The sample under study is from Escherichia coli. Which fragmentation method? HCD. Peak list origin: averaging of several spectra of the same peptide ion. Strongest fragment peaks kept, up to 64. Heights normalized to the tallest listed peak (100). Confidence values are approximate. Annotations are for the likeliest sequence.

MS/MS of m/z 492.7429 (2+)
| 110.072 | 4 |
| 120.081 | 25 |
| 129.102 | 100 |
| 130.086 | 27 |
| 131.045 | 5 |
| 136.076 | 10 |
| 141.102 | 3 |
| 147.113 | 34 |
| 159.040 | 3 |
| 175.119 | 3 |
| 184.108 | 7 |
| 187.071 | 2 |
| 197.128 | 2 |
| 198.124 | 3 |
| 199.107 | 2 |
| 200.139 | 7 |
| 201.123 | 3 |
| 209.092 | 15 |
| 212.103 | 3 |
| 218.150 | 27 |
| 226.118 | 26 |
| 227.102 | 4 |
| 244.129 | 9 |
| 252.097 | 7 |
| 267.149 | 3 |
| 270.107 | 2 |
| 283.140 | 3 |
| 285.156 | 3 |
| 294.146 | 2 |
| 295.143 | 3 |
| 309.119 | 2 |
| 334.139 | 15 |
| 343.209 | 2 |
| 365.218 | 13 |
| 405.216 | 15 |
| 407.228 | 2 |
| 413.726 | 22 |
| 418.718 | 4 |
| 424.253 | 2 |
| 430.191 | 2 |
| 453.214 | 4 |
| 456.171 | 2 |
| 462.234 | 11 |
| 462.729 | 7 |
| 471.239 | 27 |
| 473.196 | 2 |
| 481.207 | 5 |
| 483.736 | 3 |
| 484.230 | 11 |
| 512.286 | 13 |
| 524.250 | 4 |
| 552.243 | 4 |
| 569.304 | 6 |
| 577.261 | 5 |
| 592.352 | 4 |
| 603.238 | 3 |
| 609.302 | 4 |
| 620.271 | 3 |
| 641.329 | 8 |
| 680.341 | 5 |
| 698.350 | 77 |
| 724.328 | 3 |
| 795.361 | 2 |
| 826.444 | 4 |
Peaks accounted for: {"imm. F": 120.081, "y1-H2O": 129.102, "y1-NH3": 130.086, "a1": 131.045, "y1": 147.113, "b1": 159.040, "internal GE": 187.071, "y2-H2O": 200.139, "y2-NH3": 201.123, "y2": 218.150, "internal FF-CO": 267.149, "b2-NH3": 270.107, "internal FF": 295.143, "internal GEF": 334.139, "y3": 365.218, "y7-NH3 2+": 405.216, "y7 2+": 413.726, "b4-NH3": 456.171, "internal KGEF": 462.234, "b4": 473.196, "internal GEFF": 481.207, "parent-H2O 2+": 483.736, "parent-NH3 2+": 484.230, "y4": 512.286, "b5-NH3": 603.238, "b5": 620.271, "y5": 641.329, "y6-H2O": 680.341, "y6": 698.350, "y7": 826.444}
Best candidate: (+43.01)-DKGEFFAK - 0.99
Mods: carbamylation on the N-terminus | Elemental formula: C45H65N11O14 | Calculated monoisotopic mass: 983.4712 Da | Share of listed intensity explained: 71% | Organism: Escherichia coli | Stretches of unproven order: none